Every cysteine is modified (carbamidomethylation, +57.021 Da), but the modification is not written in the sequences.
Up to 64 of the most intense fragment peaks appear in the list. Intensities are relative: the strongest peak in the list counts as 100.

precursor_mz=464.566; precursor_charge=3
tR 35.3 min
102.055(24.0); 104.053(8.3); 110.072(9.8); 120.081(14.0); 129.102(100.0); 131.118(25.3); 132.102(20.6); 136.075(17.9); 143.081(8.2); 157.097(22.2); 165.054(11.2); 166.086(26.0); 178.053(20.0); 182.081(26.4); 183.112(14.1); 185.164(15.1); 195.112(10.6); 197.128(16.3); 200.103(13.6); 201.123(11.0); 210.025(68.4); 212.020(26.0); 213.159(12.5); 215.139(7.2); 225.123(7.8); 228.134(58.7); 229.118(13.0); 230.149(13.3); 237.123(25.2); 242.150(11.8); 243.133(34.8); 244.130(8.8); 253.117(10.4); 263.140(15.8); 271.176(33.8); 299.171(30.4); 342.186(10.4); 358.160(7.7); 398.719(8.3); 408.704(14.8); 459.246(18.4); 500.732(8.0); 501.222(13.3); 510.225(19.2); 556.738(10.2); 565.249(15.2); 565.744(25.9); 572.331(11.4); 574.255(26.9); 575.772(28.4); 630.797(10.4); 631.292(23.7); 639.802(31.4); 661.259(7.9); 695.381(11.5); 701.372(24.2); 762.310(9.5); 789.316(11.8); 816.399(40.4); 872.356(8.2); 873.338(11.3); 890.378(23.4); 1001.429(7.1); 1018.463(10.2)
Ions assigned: 132.10: y1 +L, 575.77: y9^2, 639.80: y10^2 +Q, 242.15: b2 +LQ, 630.80: b10^2, 243.13: y2-H2O, 631.29: y10-NH3^2, 225.12: b2-NH3, 102.06: imm E, 104.05: imm M
Hits:
- LQDRMEETKEL (90%)
Modified residues: none; Calculated mass: 1390.6762 Da; Bonds covered: 3 of 10; Source protein: Protein FAM210A (FAM210A, Q96ND0); Protein positions: 232-242; Taxon: Homo sapiens; Observed mass: 1390.676 Da

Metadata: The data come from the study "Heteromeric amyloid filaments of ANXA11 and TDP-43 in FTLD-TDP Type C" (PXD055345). Sampled organism(s): Homo sapiens. Sample conditions: material: prefrontal cortex, sarkosyl-insoluble filament extract; clinical group: FTLD-TDP type C; extract: sarkosyl-insoluble, chymotrypsin digest; fraction: 1. Digested with chymotrypsin. Run on Q Exactive Plus, fragmented with HCD.